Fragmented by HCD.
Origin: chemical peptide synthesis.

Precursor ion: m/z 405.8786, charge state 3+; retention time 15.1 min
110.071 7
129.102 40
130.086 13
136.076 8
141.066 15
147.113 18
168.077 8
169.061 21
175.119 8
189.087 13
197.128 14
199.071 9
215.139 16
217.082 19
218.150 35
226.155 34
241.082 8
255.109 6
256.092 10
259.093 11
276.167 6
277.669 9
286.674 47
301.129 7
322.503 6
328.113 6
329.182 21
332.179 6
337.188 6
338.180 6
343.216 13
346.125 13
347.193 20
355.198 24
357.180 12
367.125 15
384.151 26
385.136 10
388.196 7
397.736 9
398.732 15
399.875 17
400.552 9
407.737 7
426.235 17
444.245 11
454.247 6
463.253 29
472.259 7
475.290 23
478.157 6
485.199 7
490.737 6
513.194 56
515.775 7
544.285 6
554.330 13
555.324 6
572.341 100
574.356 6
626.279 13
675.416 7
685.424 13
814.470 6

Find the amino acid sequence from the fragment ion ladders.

The neutral mass calculated from the precursor m/z 405.8786 and charge 3+ is 1214.614 Da.

Take water plus a proton (19.018) as the start and read the y series from the C-terminus:
y1 147.113: +128.095 = K
y2 218.150: +71.037 = A
y3 347.193: +129.043 = E
y4 475.290: +128.097 = K
y5 572.341: +97.051 = P
y6 685.424: +113.083 = L/I
y7 814.470: +129.046 = E
The gap from the last y ion to the whole peptide (MH+) is 401.15, which corresponds to a stretch that the mass alone does not identify

Putting the steps together: (401.15 Da)ELPKEAK. This is not a full sequence. Mass does not tell L from I, so L stands for either.

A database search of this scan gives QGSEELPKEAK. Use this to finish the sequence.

401.15: QGSE, 401.155 by calculation
The whole peptide comes to 1214.614 Da, against 1214.614 measured.

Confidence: 99%
Peak assignments:
y5: 572.341
b5-H2O: 513.194
y5^2: 286.674
y1-H2O: 129.102
y2: 218.150
int(PK): 226.155
y8-H2O^2: 463.253
b4-H2O: 384.151
int(PKE): 355.198
y4: 475.290
b2-NH3: 169.061
y3-H2O: 329.182
y3: 347.193
int(SE): 217.082
y1: 147.113
int(PKEA): 426.235
prec-H2O^3: 399.875
y7-H2O^2: 398.732
int(SE-CO): 189.087
y6: 685.424
b6-H2O: 626.279
y1-NH3: 130.086
int(SEE): 346.125
y6^2: 343.216
y5-H2O: 554.330
int(EE): 259.093
b3-NH3: 256.092
b4-NH3: 385.136
y5-H2O^2: 277.669
int(SE-H2O): 199.071
int(EE-H2O): 241.082
b2-H2O: 168.077
y8^2: 472.259
y7^2: 407.737
y9^2: 515.775
y7: 814.470
int(SEE-H2O): 328.113
b9-H2O^2: 490.737
y10^2: 544.285
int(PKE-H2O): 337.188
b3-H2O: 255.109